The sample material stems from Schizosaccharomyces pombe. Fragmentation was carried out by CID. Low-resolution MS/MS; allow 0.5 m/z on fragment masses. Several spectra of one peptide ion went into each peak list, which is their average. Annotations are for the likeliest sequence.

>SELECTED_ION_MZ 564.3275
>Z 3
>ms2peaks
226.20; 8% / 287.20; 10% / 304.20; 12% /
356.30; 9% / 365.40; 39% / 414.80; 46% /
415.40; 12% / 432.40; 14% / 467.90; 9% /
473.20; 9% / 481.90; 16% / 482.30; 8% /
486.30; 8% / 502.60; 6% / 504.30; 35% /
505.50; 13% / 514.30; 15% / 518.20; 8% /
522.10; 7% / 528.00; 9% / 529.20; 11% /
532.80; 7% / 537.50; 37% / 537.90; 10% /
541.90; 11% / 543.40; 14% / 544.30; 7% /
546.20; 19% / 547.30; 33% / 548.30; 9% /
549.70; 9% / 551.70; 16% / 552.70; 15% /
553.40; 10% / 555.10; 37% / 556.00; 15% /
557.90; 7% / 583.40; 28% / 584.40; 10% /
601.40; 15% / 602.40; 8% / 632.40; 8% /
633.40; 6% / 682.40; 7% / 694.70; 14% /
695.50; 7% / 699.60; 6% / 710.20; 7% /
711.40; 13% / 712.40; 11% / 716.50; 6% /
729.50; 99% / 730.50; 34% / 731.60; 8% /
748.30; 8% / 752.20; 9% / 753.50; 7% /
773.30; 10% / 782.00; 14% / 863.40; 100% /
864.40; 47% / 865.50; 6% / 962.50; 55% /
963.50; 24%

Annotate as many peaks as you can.
504.30 is y4 | 632.40 is y5 +K | 729.50 is y6 +P | 365.40 is y6(2+) | 414.80 is y7(2+) +V | 694.70 is y12(2+) | 304.20 is b2 +FR | 514.30 is b4 +PL | 601.40 is b5 +S | 748.30 is b6 +F | 863.40 is b7 +D | 432.40 is b7(2+) | 962.50 is b8 +V | 481.90 is b8(2+) | 699.60 is b12(2+) | 711.40 is y6-H2O | 583.40 is b5-H2O | 584.40 is b5-H2O+i | 730.50 is y6+i | 864.40 is b7+i | 963.50 is b8+i

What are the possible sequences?
FRPLSFDVPKPLFK
Confidence: 99%
Not ruled out: none in contention